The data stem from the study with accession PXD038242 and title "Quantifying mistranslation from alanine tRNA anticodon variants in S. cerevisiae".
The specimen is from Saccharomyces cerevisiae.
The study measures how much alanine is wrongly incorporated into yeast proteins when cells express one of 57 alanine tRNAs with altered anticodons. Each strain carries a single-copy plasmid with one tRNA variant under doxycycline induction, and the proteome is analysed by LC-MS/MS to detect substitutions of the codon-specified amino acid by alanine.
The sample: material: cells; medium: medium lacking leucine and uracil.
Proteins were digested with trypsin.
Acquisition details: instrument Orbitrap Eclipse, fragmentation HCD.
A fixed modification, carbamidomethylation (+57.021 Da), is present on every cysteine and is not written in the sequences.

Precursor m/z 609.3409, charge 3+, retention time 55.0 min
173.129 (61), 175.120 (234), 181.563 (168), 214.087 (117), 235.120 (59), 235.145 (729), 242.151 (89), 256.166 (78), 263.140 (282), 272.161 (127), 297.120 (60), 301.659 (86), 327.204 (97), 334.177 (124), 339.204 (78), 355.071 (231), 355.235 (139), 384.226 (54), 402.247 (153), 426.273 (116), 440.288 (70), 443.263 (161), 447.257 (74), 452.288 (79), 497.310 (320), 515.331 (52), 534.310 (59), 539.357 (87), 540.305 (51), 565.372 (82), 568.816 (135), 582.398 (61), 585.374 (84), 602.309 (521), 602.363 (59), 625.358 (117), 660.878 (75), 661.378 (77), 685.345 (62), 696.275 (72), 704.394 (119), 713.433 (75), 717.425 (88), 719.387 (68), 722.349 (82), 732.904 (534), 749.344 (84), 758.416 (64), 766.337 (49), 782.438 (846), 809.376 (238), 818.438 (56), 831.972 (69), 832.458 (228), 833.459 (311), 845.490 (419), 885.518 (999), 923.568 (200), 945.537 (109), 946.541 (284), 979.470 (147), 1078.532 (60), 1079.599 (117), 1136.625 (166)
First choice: YVVGSAIGPHPYPTLVR 99%
Mods: none; Calculated mass: 1824.9887 Da; Precursor error: +6.7 ppm; Explained intensity: 41%; Bond coverage: 11 of 16; Protein: Tryptophan synthase (TRP5, P00931); Taxon: Saccharomyces cerevisiae; Neutral mass: 1825.001 Da
Identified fragments: 782.438 y15++, 235.145 a2+, 732.904 y14++, 845.490 y7+, 263.140 b2+, 175.120 y1+, 1136.625 y10+, 568.816 y10++, 272.161 internal SAI, 704.394 y13++, 625.358 y11++, 1079.599 y9+, 242.151 internal AIG, 585.374 y5+, 339.204 internal AIGP, 256.166 internal VVG, 661.378 y12++ M+1, 660.878 y12++, 831.972 y16++, 540.305 y9++